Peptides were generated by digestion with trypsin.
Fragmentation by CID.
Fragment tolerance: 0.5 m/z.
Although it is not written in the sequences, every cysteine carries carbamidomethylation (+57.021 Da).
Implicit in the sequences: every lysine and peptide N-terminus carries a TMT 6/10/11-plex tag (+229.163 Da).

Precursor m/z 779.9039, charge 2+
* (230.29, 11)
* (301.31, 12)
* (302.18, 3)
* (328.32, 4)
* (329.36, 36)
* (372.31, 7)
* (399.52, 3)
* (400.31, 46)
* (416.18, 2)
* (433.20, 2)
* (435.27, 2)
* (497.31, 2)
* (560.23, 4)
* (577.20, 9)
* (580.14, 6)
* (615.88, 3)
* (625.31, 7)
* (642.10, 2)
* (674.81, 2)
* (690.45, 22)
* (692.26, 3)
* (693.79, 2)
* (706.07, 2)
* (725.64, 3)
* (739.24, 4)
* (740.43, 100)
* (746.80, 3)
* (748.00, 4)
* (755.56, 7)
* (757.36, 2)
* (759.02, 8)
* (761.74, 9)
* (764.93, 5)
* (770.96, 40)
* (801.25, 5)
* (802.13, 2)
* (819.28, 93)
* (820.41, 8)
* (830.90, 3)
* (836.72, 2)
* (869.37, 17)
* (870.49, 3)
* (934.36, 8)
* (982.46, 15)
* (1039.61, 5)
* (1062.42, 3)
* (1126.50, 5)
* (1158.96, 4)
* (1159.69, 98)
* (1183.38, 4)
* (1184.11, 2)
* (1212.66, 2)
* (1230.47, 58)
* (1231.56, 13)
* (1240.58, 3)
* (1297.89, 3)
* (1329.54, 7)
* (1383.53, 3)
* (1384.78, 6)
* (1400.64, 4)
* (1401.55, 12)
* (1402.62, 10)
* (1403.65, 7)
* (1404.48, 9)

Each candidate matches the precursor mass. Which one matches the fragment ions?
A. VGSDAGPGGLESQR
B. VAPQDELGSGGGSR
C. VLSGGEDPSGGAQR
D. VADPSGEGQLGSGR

The answer is B, VAPQDELGSGGGSR. b and y ion matches: 6 for A, 23 for B, 4 for C and 10 for D.

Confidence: almost certain
Assigned peaks:
ion	m/z
a1	301.31
b1	329.36
a2	372.31
b2	400.31
y5-NH3	416.18
y5	433.20
b3	497.31
y7-NH3	560.23
y7	577.20
y13++	615.88
b4	625.31
y8	690.45
b5	740.43
parent-H2O++	770.96
y9-H2O	801.25
y9-H2O M+1	802.13
y9	819.28
y9 M+1	820.41
b6	869.37
b6 M+1	870.49
y10	934.36
b7	982.46
b8	1039.61
y11	1062.42
b9	1126.50
y12	1159.69
y13	1230.47
y13 M+1	1231.56
b11	1240.58
b13	1384.78